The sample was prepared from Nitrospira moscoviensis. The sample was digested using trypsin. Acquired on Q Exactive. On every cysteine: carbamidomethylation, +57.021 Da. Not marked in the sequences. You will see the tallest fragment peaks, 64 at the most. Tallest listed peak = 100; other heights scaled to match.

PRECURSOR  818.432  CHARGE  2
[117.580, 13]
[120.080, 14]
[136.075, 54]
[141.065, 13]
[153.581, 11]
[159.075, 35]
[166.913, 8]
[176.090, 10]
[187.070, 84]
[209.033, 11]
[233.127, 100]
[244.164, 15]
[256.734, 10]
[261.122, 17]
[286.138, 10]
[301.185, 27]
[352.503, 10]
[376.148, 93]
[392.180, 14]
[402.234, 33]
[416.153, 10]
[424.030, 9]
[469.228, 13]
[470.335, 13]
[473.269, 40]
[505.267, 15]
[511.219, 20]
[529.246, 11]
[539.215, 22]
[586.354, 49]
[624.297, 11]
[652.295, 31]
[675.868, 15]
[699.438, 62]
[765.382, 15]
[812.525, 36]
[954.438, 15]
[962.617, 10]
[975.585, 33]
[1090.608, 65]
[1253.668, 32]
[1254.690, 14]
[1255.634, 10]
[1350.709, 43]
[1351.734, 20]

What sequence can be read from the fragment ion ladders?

The precursor m/z of 818.432 at charge 2+ translates to a neutral mass of 1634.849 Da.

Stepping through the y ions from the C-terminus, beginning from water plus a proton (19.018):
y2 244.164: +225.146 = a gap that may be K + P (this step gives no order)
y3 301.185: +57.021 = G
y4 402.234: +101.049 = T
y5 473.269: +71.035 = A
y6 586.354: +113.085 = L/I
y7 699.438: +113.084 = L/I
y8 812.525: +113.087 = L/I
y9 975.585: +163.060 = Y
y10 1090.608: +115.023 = D
y11 1253.668: +163.060 = Y
y12 1350.709: +97.041 = P
Between the last y ion and the whole peptide (MH+): 285.15 = a gap that may be E + R, or V + W (this step gives no order)

Take a proton (1.007) as the start and read the b series from the N-terminus:
b? 187.070: +186.063 = a gap that may be W, or A + D, or E + G (this step gives no order)
b? 286.138: +99.068 = V

From these steps alone: (186.063 Da)VPYDYLLLATG(225.146 Da). L = Leu or Ile.

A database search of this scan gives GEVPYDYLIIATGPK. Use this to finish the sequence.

- GE: calculated 186.064, observed 186.063
- PK: calculated 225.148, observed 225.146
Calculated mass 1634.856 Da; observed 1634.849 Da.

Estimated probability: 99%
Fragment assignments:
m/z 136.075: imm(Y)
m/z 159.075: a2
m/z 187.070: b2
m/z 233.127: PY-CO internal
m/z 244.164: y2
m/z 261.122: PY internal
m/z 286.138: b3
m/z 301.185: y3
m/z 376.148: PYD internal
m/z 392.180: DYL internal
m/z 402.234: y4
m/z 473.269: y5
m/z 505.267: DYLI internal
m/z 539.215: PYDY internal
m/z 586.354: y6
m/z 652.295: PYDYL internal
m/z 675.868: y12²⁺
m/z 699.438: y7
m/z 765.382: PYDYLI internal
m/z 812.525: y8
m/z 975.585: y9
m/z 1090.608: y10
m/z 1253.668: y11
m/z 1350.709: y12